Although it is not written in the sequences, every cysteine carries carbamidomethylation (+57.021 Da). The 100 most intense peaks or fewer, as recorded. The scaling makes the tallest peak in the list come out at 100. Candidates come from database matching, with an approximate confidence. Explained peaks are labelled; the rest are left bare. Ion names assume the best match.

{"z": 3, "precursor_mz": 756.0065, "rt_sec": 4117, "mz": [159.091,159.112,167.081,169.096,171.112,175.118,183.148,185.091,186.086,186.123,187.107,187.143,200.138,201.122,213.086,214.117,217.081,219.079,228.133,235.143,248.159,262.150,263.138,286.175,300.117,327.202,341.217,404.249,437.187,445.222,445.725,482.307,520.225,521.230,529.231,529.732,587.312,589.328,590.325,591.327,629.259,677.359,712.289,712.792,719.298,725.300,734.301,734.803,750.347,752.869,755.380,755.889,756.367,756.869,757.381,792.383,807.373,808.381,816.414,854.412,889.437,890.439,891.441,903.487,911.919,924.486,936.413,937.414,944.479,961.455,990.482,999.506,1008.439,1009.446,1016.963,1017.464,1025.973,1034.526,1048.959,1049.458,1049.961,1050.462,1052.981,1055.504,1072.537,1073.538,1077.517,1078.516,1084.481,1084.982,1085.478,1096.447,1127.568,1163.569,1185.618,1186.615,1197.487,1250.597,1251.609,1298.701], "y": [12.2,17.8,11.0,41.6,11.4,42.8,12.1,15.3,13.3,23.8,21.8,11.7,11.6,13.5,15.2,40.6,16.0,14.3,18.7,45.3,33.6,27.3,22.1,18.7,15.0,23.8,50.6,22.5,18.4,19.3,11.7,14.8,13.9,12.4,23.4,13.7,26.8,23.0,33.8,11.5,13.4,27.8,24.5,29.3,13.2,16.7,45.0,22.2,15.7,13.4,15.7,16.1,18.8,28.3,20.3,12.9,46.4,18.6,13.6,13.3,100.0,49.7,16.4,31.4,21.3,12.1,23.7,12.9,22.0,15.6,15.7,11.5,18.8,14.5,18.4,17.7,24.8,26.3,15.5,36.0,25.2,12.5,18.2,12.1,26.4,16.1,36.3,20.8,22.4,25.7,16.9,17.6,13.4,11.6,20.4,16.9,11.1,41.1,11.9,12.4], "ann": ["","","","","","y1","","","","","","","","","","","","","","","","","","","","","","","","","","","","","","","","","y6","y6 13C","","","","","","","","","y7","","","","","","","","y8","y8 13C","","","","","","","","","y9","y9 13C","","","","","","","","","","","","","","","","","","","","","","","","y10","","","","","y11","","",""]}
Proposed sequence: PKHEFEVAMTCEGCSGAVTR (prob. 90%)
Modifications: only the fixed ones
Elemental formula: C93H148N28O32S3
Theoretical neutral mass: 2264.9977 Da
Precursor mass error: +0.0 ppm
Bonds covered: 7 of 19
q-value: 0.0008
Protein: Copper transport protein ATOX1 (atox1, Q53HX5)
Protein positions: 2-21
Organism: Sparus aurata
Measured neutral mass: 2264.998 Da
Likely co-fragmented peptide: PASGRPM[Oxidation]CPSMSTPDSWGVTK [z=3] - 169.10 b2; 248.16 y2; 404.25 y4; 677.36 y6; 792.38 y7; 889.44 y8; 990.48 y9; 1077.52 y10

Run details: Taxonomy: Sparus aurata. Recorded for this sample: material: skin mucus; treatment: hypoxia. Proteins were subjected to digestion with trypsin. Acquisition was done on Q Exactive.